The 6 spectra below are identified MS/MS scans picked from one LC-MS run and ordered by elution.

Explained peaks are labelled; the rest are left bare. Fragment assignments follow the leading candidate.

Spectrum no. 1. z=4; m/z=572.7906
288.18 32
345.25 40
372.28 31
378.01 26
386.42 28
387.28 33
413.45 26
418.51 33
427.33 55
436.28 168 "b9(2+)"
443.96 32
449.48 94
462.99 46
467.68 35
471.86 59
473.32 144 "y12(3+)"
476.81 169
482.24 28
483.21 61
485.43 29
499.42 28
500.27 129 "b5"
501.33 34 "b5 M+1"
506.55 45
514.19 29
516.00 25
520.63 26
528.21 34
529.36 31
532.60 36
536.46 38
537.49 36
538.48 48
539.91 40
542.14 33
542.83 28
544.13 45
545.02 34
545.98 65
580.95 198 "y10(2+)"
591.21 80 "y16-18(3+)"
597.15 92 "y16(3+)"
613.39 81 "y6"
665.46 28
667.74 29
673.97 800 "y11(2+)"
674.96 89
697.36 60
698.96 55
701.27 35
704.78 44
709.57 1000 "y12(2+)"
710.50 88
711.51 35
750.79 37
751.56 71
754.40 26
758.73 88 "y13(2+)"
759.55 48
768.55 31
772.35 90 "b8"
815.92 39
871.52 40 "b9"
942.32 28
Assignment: ASQNVGTNVAWYQQKPGQSPK (prob. 0.99)
Neutral mass: 2287.133 Da

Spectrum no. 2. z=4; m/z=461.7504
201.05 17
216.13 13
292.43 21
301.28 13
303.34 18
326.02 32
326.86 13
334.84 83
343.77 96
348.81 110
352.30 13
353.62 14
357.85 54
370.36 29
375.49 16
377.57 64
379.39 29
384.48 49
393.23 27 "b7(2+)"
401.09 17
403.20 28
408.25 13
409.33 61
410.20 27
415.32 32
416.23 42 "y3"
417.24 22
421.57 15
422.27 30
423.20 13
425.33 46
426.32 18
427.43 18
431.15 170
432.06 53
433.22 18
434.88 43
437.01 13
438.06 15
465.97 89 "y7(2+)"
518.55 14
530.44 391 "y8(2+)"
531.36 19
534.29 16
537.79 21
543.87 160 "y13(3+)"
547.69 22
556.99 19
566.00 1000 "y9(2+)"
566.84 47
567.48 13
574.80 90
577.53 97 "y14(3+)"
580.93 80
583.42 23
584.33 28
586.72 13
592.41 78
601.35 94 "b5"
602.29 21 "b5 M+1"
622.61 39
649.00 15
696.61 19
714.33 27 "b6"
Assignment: NTKQEIAEINRMIQR (prob. 0.99)
Neutral mass: 1842.972 Da

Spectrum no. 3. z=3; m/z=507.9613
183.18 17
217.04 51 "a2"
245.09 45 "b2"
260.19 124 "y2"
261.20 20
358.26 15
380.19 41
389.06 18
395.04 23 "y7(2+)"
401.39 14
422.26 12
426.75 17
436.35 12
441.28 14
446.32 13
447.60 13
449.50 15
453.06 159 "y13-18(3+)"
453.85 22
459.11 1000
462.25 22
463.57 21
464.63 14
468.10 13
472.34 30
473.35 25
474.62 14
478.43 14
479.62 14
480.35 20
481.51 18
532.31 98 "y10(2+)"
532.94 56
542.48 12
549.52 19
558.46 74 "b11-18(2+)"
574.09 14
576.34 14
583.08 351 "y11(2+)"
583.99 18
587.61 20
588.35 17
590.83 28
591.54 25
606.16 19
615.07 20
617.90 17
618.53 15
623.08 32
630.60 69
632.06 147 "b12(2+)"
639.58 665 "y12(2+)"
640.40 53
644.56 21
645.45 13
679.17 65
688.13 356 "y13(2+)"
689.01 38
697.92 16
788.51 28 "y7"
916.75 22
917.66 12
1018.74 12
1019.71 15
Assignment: FPLTFGAGTKLELK (prob. 0.99)
Neutral mass: 1520.862 Da

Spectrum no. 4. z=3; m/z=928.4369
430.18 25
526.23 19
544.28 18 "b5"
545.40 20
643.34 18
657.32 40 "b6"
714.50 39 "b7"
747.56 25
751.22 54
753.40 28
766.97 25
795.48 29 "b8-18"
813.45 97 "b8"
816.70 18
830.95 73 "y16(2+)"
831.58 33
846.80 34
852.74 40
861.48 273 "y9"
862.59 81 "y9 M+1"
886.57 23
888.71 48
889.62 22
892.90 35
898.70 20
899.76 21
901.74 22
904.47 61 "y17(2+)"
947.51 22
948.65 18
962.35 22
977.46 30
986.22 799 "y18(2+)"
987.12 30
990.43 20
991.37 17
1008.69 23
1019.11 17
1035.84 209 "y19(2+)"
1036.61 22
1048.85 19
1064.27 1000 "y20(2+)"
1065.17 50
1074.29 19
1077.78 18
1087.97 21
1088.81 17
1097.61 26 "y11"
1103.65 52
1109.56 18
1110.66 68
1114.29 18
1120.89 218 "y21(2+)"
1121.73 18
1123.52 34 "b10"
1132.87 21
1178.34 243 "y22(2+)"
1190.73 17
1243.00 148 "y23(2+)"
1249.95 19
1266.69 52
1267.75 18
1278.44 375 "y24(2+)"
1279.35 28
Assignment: VEAEDLGVYFC[Carbamidomethyl]SQSTHVPPTFGGGTK (prob. 0.99)
From protein: Immmunoglobulin light chain variable region (U5JE78); Taxon: Mus musculus; Neutral mass: 2782.289 Da

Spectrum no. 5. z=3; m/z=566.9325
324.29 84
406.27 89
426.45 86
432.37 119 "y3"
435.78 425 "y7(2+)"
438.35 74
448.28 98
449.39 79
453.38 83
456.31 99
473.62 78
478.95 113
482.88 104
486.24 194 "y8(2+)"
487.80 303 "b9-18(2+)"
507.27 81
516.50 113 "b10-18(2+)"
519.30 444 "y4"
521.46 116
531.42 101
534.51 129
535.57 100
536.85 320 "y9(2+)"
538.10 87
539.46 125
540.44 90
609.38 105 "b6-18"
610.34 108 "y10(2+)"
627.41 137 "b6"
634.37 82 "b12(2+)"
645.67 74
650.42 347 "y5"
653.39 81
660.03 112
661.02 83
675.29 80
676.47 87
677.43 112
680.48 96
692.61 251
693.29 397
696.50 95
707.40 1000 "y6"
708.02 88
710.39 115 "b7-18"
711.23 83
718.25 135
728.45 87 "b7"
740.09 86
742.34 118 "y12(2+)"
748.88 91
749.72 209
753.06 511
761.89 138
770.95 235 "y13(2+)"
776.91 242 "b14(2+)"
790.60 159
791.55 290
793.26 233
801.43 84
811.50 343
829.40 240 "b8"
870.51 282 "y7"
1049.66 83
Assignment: ASGYTFTTYGMSWVK (prob. 0.99)
From protein: Immunoglobulin heavy variable V9-3 (Ighv9-3, A0A0B4J1J5); Taxon: Mus musculus; Neutral mass: 1697.776 Da

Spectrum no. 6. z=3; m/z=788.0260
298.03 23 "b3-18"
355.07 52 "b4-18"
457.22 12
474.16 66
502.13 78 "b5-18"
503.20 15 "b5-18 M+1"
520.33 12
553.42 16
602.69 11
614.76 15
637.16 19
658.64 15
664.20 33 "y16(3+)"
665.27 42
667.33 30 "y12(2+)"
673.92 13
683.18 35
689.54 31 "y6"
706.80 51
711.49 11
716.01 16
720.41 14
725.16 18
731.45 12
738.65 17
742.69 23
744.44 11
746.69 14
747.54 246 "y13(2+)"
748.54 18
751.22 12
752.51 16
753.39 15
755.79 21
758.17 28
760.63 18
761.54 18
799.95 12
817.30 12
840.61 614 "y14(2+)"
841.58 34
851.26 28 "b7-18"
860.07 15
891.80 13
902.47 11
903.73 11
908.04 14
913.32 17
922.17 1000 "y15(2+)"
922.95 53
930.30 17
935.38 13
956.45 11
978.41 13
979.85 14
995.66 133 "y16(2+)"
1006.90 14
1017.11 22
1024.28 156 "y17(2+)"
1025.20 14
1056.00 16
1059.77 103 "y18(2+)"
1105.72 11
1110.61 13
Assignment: EDAGFYWC[Carbamidomethyl]EVATEDSSVLKR (prob. 0.99)
From protein: High affinity immunoglobulin gamma Fc receptor I (Fcgr1, P26151); Taxon: Mus musculus; Neutral mass: 2361.056 Da

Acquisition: The study covers Mus musculus and Rattus norvegicus. Conditions of this sample: material: brain membrane fraction; genotype: HA-CBLN1 knock-in; treatment: affinity purification with anti-HA-CBLN1; method: Orbitrap Elite, CID top10. The protein sample was treated with trypsin for digestion. Low-resolution MS/MS; allow 0.5 m/z on fragment masses.